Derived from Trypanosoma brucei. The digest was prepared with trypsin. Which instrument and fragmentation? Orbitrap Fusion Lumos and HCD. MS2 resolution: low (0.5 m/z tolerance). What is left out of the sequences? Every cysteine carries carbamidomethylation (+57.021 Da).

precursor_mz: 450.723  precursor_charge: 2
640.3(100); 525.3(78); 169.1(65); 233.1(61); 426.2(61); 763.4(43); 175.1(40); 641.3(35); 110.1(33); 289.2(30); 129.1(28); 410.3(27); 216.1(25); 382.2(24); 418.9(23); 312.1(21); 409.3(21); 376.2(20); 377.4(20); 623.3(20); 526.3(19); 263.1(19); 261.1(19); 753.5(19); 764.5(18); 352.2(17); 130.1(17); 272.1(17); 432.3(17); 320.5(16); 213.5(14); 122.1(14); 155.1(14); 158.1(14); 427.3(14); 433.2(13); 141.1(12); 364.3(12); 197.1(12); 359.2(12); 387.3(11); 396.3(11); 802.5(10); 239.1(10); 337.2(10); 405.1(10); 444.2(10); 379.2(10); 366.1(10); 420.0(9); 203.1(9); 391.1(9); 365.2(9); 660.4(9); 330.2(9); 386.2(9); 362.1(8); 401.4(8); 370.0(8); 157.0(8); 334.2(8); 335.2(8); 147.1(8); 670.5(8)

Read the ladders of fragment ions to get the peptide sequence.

Since the precursor at m/z 450.723 has charge 2+, its neutral mass is 899.431 Da.

Here is the y series, read from the C-terminus and starting from water plus a proton (19.018):
y1 175.1: +156.1 = R
y2 289.2: +114.1 = N
y3 426.2: +137.0 = H
y4 525.3: +99.1 = V
y5 640.3: +115.0 = D
y6 753.5: +113.2 = L/I
Whole peptide (MH+) minus the last y ion: 146.9 = maybe F, or M(+15.99)

b series | from N-terminus | start H+ (1.007):
b2 261.1: +260.1 = a gap (could be E + M, or F + L/I, or L/I + M(+15.99), or P + Y, in either order)
b3 376.2: +115.1 = D

Together the steps give (146.9 Da)LDVHNR, with each open stretch written as its mass. Each L may be isoleucine.

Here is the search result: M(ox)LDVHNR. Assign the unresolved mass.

M(ox) accounts for the 146.9 gap (calc. 147.035).
Calculated mass 899.428 Da; observed 899.431 Da.

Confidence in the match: near certain
Annotation:
640.3 y(5)
525.3 y(4)
233.1 a(2)
426.2 y(3)
175.1 y(1)
641.3 y(5) isotope
110.1 imm. H
289.2 y(2)
376.2 b(3)
623.3 y(5)-NH3
526.3 y(4) isotope
261.1 b(2)
753.5 y(6)
272.1 y(2)-NH3
158.1 y(1)-NH3
427.3 y(3) isotope